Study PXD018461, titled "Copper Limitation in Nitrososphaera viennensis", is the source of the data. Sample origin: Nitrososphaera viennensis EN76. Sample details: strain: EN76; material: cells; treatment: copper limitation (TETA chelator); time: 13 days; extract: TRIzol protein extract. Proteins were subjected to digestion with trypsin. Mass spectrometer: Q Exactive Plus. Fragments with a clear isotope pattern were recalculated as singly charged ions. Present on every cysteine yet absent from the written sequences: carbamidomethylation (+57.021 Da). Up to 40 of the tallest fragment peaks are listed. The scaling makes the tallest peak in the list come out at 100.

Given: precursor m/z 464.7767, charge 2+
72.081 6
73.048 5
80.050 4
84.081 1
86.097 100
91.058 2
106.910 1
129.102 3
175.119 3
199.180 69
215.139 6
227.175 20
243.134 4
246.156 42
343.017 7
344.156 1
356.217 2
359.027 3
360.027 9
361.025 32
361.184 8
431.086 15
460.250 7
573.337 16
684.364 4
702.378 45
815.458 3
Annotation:
m/z 86.097: imm. L/I
m/z 199.180: a(2)
m/z 702.378: y(6)
m/z 246.156: y(2)
m/z 227.175: b(2)
m/z 573.337: y(5)
m/z 361.184: y(3)
m/z 460.250: y(4)
m/z 72.081: imm. V
m/z 215.139: int(IE-CO)
m/z 684.364: y(6)-H2O
m/z 243.134: int(IE)
m/z 815.458: y(7)
m/z 175.119: y(1)
m/z 356.217: b(3)
m/z 344.156: y(3)-NH3
Possible identities:
1. LIELVDAR (prob. 0.99)
Modified residues: none; Chemical formula: C41H73N11O13; Matched intensity: 80%; Backbone bonds with an ion: 7 of 7; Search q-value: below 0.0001; Observed mass: 927.539 Da; Order not fixed by the main ion series: none